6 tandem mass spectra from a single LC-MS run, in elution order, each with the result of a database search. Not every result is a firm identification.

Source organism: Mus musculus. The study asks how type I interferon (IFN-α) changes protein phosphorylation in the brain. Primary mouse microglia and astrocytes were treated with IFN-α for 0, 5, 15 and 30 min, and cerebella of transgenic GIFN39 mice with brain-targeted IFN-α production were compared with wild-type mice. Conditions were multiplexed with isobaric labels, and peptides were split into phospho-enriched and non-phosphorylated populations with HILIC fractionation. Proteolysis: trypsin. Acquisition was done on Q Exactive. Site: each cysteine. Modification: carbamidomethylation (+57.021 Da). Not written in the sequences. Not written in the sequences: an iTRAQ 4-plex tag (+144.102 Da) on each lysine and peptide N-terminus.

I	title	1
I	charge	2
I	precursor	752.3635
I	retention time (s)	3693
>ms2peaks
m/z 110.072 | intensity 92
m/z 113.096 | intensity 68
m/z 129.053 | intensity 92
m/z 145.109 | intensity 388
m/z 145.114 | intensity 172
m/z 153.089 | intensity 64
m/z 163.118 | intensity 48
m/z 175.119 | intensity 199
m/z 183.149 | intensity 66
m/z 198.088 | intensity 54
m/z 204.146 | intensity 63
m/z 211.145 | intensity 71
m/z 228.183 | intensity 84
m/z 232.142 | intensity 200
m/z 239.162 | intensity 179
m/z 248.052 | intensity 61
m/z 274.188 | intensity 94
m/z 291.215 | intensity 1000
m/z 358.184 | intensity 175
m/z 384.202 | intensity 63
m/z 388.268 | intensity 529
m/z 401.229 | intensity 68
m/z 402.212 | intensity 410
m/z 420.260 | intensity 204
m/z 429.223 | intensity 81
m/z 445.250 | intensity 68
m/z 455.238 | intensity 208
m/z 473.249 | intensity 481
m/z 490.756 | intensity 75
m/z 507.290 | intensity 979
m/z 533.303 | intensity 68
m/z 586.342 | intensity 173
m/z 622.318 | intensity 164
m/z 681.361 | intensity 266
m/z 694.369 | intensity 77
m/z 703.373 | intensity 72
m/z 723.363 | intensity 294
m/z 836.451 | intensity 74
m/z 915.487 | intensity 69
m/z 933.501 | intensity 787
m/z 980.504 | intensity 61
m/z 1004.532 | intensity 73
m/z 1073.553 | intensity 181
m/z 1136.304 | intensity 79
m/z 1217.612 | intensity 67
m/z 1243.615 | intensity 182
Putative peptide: STS[Phospho]APLTDSEK 0.95
Taxon: Mus musculus; Order not shown by the fragments: T2-S3
Ion assignments: 145.109 = intact tag; 183.149 = internal PL-CO; 204.146 = a_1; 211.145 = internal PL; 232.142 = b_1; 274.188 = y_1-NH3; 291.215 = y_1; 402.212 = b_3-H3PO4; 420.260 = y_2; 473.249 = b_4-H3PO4; 507.290 = y_3; 622.318 = y_4; 703.373 = precursor-H3PO4²⁺; 723.363 = y_5; 836.451 = y_6; 915.487 = y_7-H2O; 933.501 = y_7; 1004.532 = y_8; 1073.553 = y_9-H3PO4

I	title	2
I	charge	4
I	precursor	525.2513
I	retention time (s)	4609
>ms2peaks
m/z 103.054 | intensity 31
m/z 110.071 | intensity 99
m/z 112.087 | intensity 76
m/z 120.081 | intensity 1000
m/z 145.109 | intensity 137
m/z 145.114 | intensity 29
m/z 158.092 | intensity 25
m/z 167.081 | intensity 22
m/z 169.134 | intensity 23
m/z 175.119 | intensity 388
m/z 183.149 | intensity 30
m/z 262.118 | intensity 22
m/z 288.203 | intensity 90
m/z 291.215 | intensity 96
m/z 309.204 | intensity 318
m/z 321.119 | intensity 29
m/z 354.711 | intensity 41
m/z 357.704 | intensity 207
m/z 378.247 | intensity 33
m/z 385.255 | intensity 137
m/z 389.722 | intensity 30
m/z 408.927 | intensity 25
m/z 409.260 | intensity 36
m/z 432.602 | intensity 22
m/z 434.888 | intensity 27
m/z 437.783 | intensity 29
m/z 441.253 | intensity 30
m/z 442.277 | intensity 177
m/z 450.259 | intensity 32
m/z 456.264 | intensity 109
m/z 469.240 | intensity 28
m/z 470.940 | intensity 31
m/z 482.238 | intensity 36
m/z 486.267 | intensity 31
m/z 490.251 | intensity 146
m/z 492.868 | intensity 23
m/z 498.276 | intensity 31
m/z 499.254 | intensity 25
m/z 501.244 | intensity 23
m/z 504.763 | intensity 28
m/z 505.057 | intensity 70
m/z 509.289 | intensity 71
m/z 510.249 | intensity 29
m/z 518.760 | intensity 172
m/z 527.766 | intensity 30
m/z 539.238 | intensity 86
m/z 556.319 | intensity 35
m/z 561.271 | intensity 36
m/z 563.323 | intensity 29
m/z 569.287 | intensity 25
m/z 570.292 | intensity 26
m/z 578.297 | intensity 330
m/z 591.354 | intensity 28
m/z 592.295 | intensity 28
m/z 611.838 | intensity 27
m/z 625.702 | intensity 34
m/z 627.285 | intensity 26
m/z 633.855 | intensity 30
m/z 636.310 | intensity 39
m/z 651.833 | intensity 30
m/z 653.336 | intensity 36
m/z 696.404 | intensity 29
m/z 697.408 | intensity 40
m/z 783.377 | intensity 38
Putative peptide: RRHNS[Phospho]SDGFFNNGPLR 0.55; alternatively RRHNSS[Phospho]DGFFNNGPLR 0.45
Same sequence; the site is what is uncertain.
Taxon: Mus musculus
Ion assignments, assuming the first: 110.071 = imm H; 112.087 = imm R-NH3; 120.081 = imm F; 145.109 = intact tag; 158.092 = y_1-NH3; 175.119 = y_1; 262.118 = internal FN; 288.203 = y_2; 354.711 = b_4²⁺; 385.255 = y_3; 442.277 = y_4; 490.251 = b_7-H3PO4²⁺; 518.760 = b_8-H3PO4²⁺; 539.238 = b_7²⁺; 556.319 = y_5; 592.295 = b_9-H3PO4²⁺; 653.336 = y_6-NH3

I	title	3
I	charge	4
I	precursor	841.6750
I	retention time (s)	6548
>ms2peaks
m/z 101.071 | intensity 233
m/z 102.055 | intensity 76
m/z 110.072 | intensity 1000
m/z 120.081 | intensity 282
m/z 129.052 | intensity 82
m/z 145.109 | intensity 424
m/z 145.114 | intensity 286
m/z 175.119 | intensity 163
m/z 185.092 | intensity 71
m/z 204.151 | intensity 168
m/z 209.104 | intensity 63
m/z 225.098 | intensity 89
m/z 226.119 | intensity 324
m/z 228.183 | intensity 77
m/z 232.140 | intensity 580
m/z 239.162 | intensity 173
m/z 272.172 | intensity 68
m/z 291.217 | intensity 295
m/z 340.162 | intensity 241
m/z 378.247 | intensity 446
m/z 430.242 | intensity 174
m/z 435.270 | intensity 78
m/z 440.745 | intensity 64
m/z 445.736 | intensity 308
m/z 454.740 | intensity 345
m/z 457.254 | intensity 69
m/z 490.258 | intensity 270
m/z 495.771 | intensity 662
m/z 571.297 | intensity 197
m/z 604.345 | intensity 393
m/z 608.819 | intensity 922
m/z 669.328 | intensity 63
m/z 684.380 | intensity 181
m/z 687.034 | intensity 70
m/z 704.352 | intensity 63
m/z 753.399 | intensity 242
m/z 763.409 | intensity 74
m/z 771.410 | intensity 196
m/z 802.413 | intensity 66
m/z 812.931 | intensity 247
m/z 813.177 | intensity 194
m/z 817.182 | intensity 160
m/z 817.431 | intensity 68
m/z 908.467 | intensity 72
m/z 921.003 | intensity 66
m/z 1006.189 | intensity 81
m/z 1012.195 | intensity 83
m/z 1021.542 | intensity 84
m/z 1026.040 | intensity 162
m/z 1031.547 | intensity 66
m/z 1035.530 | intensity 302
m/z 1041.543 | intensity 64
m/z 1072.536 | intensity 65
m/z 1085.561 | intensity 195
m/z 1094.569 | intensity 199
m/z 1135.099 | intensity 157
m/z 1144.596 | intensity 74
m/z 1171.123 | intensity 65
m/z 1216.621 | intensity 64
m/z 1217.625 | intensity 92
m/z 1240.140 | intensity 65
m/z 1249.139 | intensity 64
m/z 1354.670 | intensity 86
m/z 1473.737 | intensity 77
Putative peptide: SPQNLSHAVEEALKTSS[Phospho]PETREPESK 0.85; alternatively SPQNLSHAVEEALKTS[Phospho]SPETREPESK 0.05; alternatively SPQNLSHAVEEALKT[Phospho]SSPETREPESK 0.05
Same sequence; the site is what is uncertain.
Taxon: Mus musculus; Order not shown by the fragments: P2-Q3, V9-A12, L13-S17, P18-E19, T20-E22, P23-E24
Ion assignments, assuming the first: 101.071 = imm Q; 102.055 = imm E; 110.072 = imm H; 145.109 = intact tag; 209.104 = internal HA; 225.098 = internal SH; 226.119 = internal PQ; 232.140 = b_1; 291.217 = y_1; 340.162 = internal PQN; 378.247 = y_2; 445.736 = b_7-H2O²⁺; 454.740 = b_7²⁺; 457.254 = b_3; 490.258 = b_8²⁺; 495.771 = y_7²⁺; 571.297 = b_4; 604.345 = y_4; 608.819 = y_9²⁺; 684.380 = b_5; 704.352 = b_12²⁺; 753.399 = b_6-H2O; 771.410 = b_6; 817.182 = precursor-H3PO4⁴⁺; 817.431 = precursor-H3PO4⁴⁺ isotope; 908.467 = b_7; 1094.569 = y_17-H3PO4²⁺; 1216.621 = y_9; 1217.625 = y_9 isotope; 1473.737 = y_12-H3PO4

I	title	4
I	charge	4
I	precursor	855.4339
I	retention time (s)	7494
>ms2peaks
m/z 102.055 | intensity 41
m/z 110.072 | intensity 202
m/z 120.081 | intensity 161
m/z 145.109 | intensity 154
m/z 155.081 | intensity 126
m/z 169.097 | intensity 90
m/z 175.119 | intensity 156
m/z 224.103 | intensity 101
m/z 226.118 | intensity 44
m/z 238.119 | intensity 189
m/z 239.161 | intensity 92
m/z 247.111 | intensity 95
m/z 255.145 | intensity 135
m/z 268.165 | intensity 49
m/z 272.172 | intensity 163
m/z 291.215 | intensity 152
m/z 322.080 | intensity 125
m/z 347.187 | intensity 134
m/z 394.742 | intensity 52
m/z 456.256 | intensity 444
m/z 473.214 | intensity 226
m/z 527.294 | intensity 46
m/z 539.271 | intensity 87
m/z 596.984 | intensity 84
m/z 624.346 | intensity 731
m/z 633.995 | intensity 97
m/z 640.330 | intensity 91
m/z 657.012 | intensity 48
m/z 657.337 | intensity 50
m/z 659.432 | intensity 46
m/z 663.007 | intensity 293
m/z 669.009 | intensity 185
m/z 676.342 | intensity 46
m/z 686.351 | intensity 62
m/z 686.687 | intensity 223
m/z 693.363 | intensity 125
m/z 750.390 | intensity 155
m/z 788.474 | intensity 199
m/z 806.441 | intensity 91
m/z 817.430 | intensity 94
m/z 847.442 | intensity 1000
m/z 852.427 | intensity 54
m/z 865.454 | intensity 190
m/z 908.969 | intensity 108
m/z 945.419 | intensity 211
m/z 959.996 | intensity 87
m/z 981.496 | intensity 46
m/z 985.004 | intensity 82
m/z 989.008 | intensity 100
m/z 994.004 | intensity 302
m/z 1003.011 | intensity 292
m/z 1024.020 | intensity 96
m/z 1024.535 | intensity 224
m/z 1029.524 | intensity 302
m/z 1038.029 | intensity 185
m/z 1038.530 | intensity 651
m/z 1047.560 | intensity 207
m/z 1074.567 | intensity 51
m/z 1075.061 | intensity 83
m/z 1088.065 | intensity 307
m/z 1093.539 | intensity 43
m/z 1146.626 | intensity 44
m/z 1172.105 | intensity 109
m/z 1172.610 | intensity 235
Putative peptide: LEKEPEEGMRESITSAVVSLPGS[Phospho]PAPSPR 0.99
Taxon: Mus musculus; Order not shown by the fragments: L1-K3, P5-S12, T14-S15, V18-L20, P21-S23, P26-S27
Ion assignments: 102.055 = imm E; 145.109 = intact tag; 155.081 = internal PG; 169.097 = internal PA; 175.119 = y_1; 255.145 = y_2-NH3; 268.165 = internal LPG; 272.172 = y_2; 322.080 = internal PGS[Phospho]; 347.187 = y_7-H3PO4²⁺; 394.742 = b_4²⁺; 456.256 = y_4; 473.214 = y_9²⁺; 527.294 = y_5; 624.346 = y_6; 657.337 = b_9-H2O²⁺; 659.432 = b_3; 669.009 = b_15³⁺; 693.363 = y_7-H3PO4; 750.390 = y_8-H3PO4; 788.474 = b_4; 847.442 = y_9-H3PO4; 852.427 = b_12²⁺; 908.969 = b_13²⁺; 945.419 = y_9; 994.004 = b_15-H2O²⁺; 1003.011 = b_15²⁺; 1029.524 = b_16-H2O²⁺; 1038.530 = b_16²⁺; 1047.560 = y_11-H3PO4; 1088.065 = b_17²⁺; 1146.626 = y_12-H3PO4; 1172.105 = b_19-H2O²⁺; 1172.610 = b_19-NH3²⁺

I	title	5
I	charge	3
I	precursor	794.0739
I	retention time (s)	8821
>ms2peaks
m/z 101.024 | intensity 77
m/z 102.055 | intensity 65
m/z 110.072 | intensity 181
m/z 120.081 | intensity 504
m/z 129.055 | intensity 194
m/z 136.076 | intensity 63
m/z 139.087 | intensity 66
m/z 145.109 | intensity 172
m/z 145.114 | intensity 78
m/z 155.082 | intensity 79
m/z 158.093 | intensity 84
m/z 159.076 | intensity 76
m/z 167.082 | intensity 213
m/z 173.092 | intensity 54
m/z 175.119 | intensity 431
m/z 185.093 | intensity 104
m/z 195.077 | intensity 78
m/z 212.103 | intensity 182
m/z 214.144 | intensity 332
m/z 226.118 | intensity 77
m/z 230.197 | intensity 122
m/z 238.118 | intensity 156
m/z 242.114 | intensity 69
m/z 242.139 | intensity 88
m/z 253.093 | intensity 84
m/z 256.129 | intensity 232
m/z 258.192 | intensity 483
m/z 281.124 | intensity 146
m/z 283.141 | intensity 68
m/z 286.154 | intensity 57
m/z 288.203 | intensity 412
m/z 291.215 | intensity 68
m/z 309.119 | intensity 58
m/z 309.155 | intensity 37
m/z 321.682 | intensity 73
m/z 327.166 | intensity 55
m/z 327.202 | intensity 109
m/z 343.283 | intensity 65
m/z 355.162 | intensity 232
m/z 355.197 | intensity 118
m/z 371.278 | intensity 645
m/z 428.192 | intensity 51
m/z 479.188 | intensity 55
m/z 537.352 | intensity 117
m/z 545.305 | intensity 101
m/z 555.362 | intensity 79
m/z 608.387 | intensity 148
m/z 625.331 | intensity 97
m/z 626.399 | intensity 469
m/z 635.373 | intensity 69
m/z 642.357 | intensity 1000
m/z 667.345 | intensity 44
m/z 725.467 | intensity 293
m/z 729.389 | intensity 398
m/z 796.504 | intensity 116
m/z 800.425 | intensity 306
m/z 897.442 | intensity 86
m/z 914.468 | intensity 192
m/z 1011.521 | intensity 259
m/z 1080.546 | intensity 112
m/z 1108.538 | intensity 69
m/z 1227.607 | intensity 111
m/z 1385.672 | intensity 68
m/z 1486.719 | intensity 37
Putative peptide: LIPSAVATGTFS[Phospho]PNASPGAEIR 0.95
Taxon: Mus musculus; Order not shown by the fragments: P3-S4, T8-S12, G18-E20
Ion assignments: 102.055 = imm E; 120.081 = imm F; 145.109 = intact tag; 155.082 = internal PG; 158.093 = y_1-NH3; 159.076 = internal SA; 167.082 = internal PS-H2O; 173.092 = internal AT; 175.119 = y_1; 185.093 = internal PS; 212.103 = internal PN; 226.118 = internal PGA; 230.197 = a_1; 238.118 = internal PSA-H2O; 242.114 = internal SPG; 256.129 = internal PSA; 258.192 = b_1; 283.141 = internal PNA; 288.203 = y_2; 321.682 = y_6²⁺; 343.283 = a_2; 355.162 = internal PGAE; 355.197 = internal PSAV; 371.278 = b_2; 537.352 = b_4-H2O; 545.305 = y_5; 555.362 = b_4; 608.387 = b_5-H2O; 625.331 = y_6-NH3; 626.399 = b_5; 642.357 = y_6; 725.467 = b_6; 729.389 = y_7; 796.504 = b_7; 800.425 = y_8; 897.442 = y_9-NH3; 914.468 = y_9; 1011.521 = y_10; 1080.546 = y_11-H3PO4; 1227.607 = y_12-H3PO4; 1385.672 = y_14-H3PO4; 1486.719 = y_15-H3PO4

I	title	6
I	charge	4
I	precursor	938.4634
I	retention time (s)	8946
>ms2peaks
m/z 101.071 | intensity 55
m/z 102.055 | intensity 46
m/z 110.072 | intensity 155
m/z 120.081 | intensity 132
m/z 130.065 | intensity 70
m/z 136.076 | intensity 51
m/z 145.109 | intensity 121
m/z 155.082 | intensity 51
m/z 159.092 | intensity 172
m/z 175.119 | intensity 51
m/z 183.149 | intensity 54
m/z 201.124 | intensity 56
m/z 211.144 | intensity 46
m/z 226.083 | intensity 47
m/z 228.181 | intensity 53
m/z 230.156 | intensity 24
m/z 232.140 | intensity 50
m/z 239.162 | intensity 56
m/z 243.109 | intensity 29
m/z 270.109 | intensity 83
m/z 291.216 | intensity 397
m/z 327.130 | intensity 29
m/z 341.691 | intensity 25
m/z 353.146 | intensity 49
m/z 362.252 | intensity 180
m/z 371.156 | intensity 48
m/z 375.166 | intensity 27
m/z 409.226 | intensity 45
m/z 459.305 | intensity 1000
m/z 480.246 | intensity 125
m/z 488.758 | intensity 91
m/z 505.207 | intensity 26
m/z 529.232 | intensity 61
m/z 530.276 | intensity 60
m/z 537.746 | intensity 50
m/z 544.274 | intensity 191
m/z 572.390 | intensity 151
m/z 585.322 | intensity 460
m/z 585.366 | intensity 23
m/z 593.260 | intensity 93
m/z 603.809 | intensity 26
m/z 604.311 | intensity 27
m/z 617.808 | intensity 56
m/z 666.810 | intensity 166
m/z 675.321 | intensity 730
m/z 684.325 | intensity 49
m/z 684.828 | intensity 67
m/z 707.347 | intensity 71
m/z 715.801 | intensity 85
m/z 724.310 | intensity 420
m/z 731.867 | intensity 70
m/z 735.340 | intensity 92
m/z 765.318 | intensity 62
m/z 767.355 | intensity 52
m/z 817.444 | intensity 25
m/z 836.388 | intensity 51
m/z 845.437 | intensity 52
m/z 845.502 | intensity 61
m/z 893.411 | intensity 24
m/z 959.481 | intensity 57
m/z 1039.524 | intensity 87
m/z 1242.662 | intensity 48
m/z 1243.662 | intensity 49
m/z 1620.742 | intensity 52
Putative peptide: TRGGS[Phospho]PYNQFDIIPGDTLGGHTGPAGDSWLPAK 0.85
Taxon: Mus musculus; Order not shown by the fragments: T1-N8, F10-D11, P14-T22, G23-D27, S28-W29
Ion assignments: 101.071 = imm Q; 110.072 = imm H; 120.081 = imm F; 136.076 = imm Y; 145.109 = intact tag; 155.082 = internal PG; 159.092 = imm W; 183.149 = internal IP-CO; 211.144 = internal IP; 230.156 = y_3²⁺; 243.109 = internal NQ; 270.109 = internal PGD; 291.216 = y_1; 341.691 = b_6-H3PO4²⁺; 362.252 = y_2; 371.156 = internal PGDT; 375.166 = internal PYN; 459.305 = y_3; 480.246 = b_8-H3PO4²⁺; 505.207 = internal NQFD; 529.232 = b_8²⁺; 544.274 = b_9-H3PO4²⁺; 572.390 = y_4; 585.322 = b_5-H3PO4; 593.260 = b_9²⁺; 617.808 = b_10-H3PO4²⁺; 675.321 = b_11-H3PO4²⁺; 715.801 = b_11-NH3²⁺; 724.310 = b_11²⁺; 731.867 = b_12-H3PO4²⁺; 765.318 = internal PYNQFD; 845.437 = b_7-H3PO4; 845.502 = y_6; 959.481 = b_8-H3PO4; 1039.524 = y_20²⁺; 1242.662 = y_11; 1243.662 = y_11 isotope